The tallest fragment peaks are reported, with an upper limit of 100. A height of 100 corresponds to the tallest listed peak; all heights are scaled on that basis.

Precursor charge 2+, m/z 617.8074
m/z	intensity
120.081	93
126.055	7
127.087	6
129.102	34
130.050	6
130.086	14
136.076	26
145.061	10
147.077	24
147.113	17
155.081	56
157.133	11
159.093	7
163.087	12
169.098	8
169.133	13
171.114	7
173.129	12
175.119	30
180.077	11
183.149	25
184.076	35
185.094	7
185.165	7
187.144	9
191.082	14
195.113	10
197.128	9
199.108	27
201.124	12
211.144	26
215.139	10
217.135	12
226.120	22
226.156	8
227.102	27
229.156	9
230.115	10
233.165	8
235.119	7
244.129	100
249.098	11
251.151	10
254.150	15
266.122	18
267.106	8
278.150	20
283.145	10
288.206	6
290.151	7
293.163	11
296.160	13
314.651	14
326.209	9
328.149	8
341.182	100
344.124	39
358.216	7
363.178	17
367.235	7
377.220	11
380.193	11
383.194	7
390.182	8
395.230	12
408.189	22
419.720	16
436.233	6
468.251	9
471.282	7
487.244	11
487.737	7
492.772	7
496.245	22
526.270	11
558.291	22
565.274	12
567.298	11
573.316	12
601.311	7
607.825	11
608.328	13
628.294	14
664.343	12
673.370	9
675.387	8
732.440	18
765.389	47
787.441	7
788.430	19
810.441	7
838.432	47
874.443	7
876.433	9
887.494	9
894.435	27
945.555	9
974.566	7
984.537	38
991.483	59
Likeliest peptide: (carb)-TVPETVENFR
How sure: medium, 80%
Lower-ranked matches: anything else - very low, 20%
Observed mass: 1233.600 Da
Assignments: imm(F) (120.081), b1 (145.061), y1 (175.119), b2-H2O (226.120), b2 (244.129), PET internal (328.149), b3 (341.182), y6++ (383.194), y3 (436.233), y8-H2O++ (487.244), y8-NH3++ (487.737), y8++ (496.245), y4 (565.274), y5 (664.343), y6 (765.389), y7 (894.435), y8 (991.483)

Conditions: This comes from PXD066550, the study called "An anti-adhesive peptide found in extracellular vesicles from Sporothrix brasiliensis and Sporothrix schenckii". organism=Sporothrix sp. Enzyme: trypsin. Peptides were fragmented with HCD and the spectra were recorded on Orbitrap Exploris 480.